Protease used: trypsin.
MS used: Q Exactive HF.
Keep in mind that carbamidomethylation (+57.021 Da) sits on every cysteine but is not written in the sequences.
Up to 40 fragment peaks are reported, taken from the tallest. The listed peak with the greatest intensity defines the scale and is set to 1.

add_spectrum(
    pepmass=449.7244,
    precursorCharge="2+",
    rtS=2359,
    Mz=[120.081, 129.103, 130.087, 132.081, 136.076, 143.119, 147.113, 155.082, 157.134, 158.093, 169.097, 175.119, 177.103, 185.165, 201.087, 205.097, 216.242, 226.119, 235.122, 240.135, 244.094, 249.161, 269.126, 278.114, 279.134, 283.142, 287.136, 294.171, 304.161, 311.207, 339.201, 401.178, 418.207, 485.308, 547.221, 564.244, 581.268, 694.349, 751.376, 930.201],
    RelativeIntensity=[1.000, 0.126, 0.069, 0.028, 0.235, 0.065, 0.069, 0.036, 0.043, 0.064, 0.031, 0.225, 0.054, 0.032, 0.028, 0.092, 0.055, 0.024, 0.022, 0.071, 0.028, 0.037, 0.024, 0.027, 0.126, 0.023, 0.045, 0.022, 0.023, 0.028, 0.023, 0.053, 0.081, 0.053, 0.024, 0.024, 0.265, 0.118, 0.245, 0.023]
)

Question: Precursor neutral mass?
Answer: First m/z − 1.00728, then × 2: 897.434 Da.

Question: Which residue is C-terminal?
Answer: Arginine, i.e. R.

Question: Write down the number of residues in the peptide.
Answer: Length: 7 residues.

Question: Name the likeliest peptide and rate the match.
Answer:
1. FGLYNER, 99%

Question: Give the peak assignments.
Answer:
| m/z | ion |
|---|---|
| 175.12 | y1+ |
| 304.16 | y2+ |
| 418.21 | y3+ |
| 581.27 | y4+ |
| 694.35 | y5+ |
| 751.38 | y6+ |
| 205.10 | b2+ |
| 158.09 | y1-NH3+ |
| 287.14 | y2-NH3+ |
| 401.18 | y3-NH3+ |
| 564.24 | y4-NH3+ |
| 177.10 | a2+ |
| 244.09 | internal NE |
| 278.11 | internal YN |
| 120.08 | F immonium |
| 136.08 | Y immonium |

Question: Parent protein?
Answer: Aminotransferase (aspC, B4EVB7, Proteus mirabilis), residues 248 to 254.